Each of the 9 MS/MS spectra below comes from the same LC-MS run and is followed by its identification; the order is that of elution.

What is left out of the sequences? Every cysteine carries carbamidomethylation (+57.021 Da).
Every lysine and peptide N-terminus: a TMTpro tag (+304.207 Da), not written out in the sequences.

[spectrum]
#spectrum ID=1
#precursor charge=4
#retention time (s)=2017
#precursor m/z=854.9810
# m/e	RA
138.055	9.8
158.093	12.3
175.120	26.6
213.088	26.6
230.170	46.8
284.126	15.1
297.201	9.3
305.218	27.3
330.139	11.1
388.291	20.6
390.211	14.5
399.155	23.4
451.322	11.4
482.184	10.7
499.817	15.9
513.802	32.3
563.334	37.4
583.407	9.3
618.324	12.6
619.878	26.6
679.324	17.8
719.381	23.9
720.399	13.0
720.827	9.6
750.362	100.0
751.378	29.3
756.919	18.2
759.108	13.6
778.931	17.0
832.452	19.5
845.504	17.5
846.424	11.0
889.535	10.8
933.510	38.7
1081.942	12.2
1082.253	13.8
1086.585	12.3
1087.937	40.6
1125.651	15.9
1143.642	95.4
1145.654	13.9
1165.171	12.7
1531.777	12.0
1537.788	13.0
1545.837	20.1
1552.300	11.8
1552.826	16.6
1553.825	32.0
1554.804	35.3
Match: KCEVLCNQSNKPITLTVEQSR
Confidence: very high
Peak labels: 175.120 = y1 | 390.211 = y3 | 618.324 = y5 | 719.381 = y6 | 832.452 = y7 | 933.510 = y8 | 1143.642 = y10 | 845.504 = y12 2+ | 513.802 = b3 2+ | 1125.651 = b4 | 563.334 = b4 2+ | 619.878 = b5 2+ | 756.919 = b7 2+ | 158.093 = y1-NH3 | 305.218 = intact tag

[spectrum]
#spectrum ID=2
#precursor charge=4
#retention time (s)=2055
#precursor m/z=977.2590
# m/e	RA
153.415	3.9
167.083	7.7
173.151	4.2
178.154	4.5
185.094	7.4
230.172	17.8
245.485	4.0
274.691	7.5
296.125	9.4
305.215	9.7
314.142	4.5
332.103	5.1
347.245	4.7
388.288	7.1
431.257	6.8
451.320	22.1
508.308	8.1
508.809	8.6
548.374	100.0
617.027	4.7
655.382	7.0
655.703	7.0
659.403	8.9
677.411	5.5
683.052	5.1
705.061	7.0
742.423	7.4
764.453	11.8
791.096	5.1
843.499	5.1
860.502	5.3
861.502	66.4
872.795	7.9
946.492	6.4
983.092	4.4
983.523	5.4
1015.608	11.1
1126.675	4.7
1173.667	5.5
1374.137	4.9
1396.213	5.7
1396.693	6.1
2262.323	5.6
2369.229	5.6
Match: YKDSAQKDDM[+15.9949]IFEDCGNVPSEPK
Confidence: high
Peak labels: 451.320 = y1 | 548.374 = y2 | 274.691 = y2 2+ | 677.411 = y3 | 764.453 = y4 | 861.502 = y5 | 431.257 = y5 2+ | 1015.608 = b3 | 508.308 = b3 2+ | 1173.667 = b5 | 617.027 = b8 3+ | 791.096 = b12 3+ | 659.403 = y3-H2O | 843.499 = y5-H2O | 167.083 = internal PS-H2O | 185.094 = internal PS | 332.103 = internal CGN | 305.215 = intact tag | 508.809 = b3 2+ M+1

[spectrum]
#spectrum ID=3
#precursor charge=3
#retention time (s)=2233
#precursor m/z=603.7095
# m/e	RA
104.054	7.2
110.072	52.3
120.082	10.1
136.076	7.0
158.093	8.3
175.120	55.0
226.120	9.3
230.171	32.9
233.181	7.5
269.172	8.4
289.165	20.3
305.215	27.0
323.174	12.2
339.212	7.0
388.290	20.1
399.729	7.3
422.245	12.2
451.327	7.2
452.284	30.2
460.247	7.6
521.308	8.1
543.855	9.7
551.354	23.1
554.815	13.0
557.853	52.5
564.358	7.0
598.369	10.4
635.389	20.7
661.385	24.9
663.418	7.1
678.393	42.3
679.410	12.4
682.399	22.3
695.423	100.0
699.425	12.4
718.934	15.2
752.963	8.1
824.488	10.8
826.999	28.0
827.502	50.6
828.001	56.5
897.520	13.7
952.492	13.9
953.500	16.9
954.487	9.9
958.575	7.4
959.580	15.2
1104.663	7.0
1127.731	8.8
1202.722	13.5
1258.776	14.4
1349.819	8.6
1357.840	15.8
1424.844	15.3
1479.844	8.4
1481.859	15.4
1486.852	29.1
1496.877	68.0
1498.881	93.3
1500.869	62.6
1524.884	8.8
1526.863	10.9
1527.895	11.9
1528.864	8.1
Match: FVMKPPQVVR
Confidence: very high
Peak labels: 175.120 = y1 | 598.369 = y5 | 695.423 = y6 | 1127.731 = y7 | 564.358 = y7 2+ | 1258.776 = y8 | 1357.840 = y9 | 452.284 = b1 | 551.354 = b2 | 682.399 = b3 | 557.853 = b4 2+ | 718.934 = b7 2+ | 158.093 = y1-NH3 | 678.393 = y6-NH3 | 323.174 = internal PPQ | 422.245 = internal PPQV | 521.308 = internal PPQVV | 663.418 = internal VMK | 104.054 = M immonium | 120.082 = F immonium | 305.215 = intact tag

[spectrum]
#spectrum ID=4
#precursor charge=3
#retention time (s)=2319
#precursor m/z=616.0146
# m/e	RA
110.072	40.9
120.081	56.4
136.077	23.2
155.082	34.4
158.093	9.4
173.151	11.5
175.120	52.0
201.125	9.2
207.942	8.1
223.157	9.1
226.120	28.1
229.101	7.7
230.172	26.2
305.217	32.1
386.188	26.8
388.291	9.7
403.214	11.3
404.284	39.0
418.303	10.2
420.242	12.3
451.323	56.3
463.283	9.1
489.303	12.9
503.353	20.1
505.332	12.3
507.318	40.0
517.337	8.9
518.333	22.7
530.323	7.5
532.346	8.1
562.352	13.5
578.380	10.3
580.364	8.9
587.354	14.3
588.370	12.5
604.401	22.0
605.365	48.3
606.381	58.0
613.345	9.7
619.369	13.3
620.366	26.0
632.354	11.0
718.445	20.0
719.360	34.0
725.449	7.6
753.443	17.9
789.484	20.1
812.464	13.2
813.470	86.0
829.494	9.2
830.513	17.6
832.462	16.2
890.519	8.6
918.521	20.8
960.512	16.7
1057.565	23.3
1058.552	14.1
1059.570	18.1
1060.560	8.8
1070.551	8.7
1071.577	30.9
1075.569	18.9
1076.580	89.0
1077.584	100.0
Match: VNSLAPGAISGTEGLR
Confidence: high
Peak labels: 175.120 = y1 | 719.360 = y7 | 832.462 = y8 | 960.512 = y10 | 1057.565 = y11 | 404.284 = b1 | 518.333 = b2 | 605.365 = b3 | 718.445 = b4 | 789.484 = b5 | 158.093 = y1-NH3 | 587.354 = b3-H2O | 226.120 = internal APG | 305.217 = intact tag

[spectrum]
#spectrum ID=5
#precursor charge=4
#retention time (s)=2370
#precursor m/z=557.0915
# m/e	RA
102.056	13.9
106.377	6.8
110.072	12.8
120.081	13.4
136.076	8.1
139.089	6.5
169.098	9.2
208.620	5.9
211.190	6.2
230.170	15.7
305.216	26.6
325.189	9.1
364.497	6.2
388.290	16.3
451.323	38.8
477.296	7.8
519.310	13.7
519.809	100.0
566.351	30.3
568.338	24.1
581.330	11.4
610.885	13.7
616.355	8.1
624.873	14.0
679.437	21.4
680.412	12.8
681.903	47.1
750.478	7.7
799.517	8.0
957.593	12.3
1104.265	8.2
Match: EKGDPLNIAIDK
Confidence: very high
Peak labels: 451.323 = y1 | 566.351 = y2 | 679.437 = y3 | 750.478 = y4 | 519.809 = b4 2+ | 568.338 = b5 2+ | 624.873 = b6 2+ | 681.903 = b7 2+ | 325.189 = internal PLN | 102.056 = E immonium | 305.216 = intact tag

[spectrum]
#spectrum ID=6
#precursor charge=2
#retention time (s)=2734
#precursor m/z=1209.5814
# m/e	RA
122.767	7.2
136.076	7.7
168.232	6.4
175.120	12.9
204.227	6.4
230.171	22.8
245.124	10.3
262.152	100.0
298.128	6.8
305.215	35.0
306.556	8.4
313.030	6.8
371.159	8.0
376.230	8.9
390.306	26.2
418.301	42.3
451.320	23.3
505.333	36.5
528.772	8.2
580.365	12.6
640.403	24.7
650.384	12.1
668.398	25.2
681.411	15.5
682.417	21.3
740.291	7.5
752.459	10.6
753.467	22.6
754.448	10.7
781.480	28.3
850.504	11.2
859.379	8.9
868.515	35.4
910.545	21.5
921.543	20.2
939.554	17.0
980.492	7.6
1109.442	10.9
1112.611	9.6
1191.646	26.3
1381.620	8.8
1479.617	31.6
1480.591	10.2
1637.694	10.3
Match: LSYLSAPGSEYSMYSTDSR
Confidence: very high
Peak labels: 175.120 = y1 | 262.152 = y2 | 1479.617 = y13 | 1637.694 = y15 | 418.301 = b1 | 505.333 = b2 | 668.398 = b3 | 781.480 = b4 | 868.515 = b5 | 939.554 = b6 | 245.124 = y2-NH3 | 650.384 = b3-H2O | 850.504 = b5-H2O | 921.543 = b6-H2O | 390.306 = a1 | 640.403 = a3 | 371.159 = internal PGSE | 136.076 = Y immonium | 305.215 = intact tag

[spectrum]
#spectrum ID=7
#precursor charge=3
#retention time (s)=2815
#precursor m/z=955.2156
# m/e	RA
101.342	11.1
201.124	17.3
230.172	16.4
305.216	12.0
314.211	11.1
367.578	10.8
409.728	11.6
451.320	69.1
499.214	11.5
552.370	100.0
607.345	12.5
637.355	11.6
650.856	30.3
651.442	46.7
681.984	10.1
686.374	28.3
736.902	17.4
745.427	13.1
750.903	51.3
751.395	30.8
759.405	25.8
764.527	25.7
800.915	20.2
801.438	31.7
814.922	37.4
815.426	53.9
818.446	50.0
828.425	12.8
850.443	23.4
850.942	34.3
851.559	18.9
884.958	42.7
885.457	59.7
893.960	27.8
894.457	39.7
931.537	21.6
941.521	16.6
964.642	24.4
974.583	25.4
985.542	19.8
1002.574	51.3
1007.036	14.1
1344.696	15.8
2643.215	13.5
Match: RNQDLAPNSAEQASILSLVTK
Confidence: very high
Peak labels: 451.320 = y1 | 552.370 = y2 | 651.442 = y3 | 764.527 = y4 | 851.559 = y5 | 964.642 = y6 | 818.446 = b4 | 409.728 = b4 2+ | 931.537 = b5 | 1002.574 = b6 | 607.345 = b8 2+ | 650.856 = b9 2+ | 686.374 = b10 2+ | 750.903 = b11 2+ | 814.922 = b12 2+ | 850.443 = b13 2+ | 893.960 = b14 2+ | 1007.036 = b16 2+ | 985.542 = b6-NH3 | 884.958 = b14-H2O 2+ | 885.457 = b14-NH3 2+ | 974.583 = a6 | 201.124 = internal SI | 314.211 = internal SIL | 305.216 = intact tag | 815.426 = b12 2+ M+1 | 850.942 = b13 2+ M+1 | 894.457 = b14 2+ M+1

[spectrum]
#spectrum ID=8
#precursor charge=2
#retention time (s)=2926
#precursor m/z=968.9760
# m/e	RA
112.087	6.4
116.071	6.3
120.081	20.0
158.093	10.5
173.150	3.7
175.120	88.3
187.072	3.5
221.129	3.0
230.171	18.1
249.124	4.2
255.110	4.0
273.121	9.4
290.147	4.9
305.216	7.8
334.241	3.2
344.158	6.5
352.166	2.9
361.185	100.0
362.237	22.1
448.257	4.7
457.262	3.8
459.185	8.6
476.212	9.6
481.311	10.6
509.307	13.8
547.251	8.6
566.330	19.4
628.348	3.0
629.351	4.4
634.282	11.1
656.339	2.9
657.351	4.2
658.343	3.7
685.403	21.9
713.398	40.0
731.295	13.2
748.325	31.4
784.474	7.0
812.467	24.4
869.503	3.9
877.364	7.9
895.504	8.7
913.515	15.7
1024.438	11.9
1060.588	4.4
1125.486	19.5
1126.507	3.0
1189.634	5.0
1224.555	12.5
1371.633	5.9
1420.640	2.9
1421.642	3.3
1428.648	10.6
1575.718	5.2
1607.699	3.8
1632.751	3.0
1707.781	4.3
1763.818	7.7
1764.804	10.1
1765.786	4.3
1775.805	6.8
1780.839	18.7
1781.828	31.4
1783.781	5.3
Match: GFGFVTFENSADADR
Confidence: very high
Peak labels: 175.120 = y1 | 290.147 = y2 | 361.185 = y3 | 476.212 = y4 | 547.251 = y5 | 634.282 = y6 | 748.325 = y7 | 877.364 = y8 | 1024.438 = y9 | 1125.486 = y10 | 1224.555 = y11 | 1371.633 = y12 | 1428.648 = y13 | 1575.718 = y14 | 362.237 = b1 | 509.307 = b2 | 566.330 = b3 | 713.398 = b4 | 812.467 = b5 | 913.515 = b6 | 1060.588 = b7 | 1189.634 = b8 | 158.093 = y1-NH3 | 273.121 = y2-NH3 | 344.158 = y3-NH3 | 459.185 = y4-NH3 | 731.295 = y7-NH3 | 895.504 = b6-H2O | 334.241 = a1 | 481.311 = a2 | 685.403 = a4 | 784.474 = a5 | 187.072 = internal AD | 221.129 = internal TF-CO | 249.124 = internal TF | 352.166 = internal FGF | 112.087 = R-NH3 immonium | 120.081 = F immonium | 305.216 = intact tag

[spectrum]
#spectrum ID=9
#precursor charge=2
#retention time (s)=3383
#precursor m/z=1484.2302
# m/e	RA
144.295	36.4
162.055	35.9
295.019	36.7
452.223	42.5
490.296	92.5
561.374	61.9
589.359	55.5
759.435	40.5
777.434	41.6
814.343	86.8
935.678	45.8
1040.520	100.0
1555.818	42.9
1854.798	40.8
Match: GQVSTATFLESCGVADLITTCYGGR
Confidence: high
Peak labels: 452.223 = y4 | 814.343 = y7 | 1040.520 = y9 | 490.296 = b2 | 589.359 = b3 | 777.434 = b5 | 1854.798 = y17-NH3 | 759.435 = b5-H2O | 561.374 = a3

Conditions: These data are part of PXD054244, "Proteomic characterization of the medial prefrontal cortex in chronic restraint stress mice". Source species: Mus musculus. Sample conditions: material: medial prefrontal cortex. The digestion used trypsin. Data acquired on Orbitrap Fusion Lumos.